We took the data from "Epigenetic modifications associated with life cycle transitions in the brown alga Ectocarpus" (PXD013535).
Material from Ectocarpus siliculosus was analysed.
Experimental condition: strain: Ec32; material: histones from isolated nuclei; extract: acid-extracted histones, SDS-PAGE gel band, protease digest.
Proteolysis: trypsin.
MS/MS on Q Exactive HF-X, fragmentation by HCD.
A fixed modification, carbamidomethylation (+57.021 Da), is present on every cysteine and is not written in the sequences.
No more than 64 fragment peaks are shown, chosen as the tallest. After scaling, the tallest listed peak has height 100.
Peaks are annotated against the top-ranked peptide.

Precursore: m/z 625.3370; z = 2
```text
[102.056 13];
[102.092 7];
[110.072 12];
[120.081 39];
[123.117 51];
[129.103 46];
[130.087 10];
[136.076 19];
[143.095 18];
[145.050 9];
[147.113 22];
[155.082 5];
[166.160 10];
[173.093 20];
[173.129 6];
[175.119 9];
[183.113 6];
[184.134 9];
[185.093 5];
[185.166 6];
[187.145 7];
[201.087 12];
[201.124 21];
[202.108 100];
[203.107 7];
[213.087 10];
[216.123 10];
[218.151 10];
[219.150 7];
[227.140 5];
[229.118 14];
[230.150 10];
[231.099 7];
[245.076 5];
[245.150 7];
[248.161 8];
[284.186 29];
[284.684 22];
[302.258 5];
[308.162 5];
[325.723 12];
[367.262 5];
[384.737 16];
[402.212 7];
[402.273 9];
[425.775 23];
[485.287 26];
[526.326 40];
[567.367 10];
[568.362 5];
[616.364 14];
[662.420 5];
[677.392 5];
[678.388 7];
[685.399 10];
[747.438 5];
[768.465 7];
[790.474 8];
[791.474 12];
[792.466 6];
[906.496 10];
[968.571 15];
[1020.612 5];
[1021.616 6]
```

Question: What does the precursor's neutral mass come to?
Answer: The calculation (m/z − 1.00728) × 2 returns 1248.659 Da.

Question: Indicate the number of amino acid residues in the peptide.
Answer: 11 residues.

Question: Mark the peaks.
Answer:
y1 +K: 147.113
y2 +A: 218.151
y4 +AL: 402.273
y6 +FI: 662.420
y7 +E: 791.474
y8 +D: 906.496
b2 +ET: 231.099
y1-H2O: 129.103
y1-NH3: 130.087
y2-NH3: 201.124
b2-H2O: 213.087
a1: 102.056
imm(F): 120.081

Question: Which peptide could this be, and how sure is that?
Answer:
1. ETLDEFIALAK, 99%

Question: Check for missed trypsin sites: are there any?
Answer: The peptide contains none.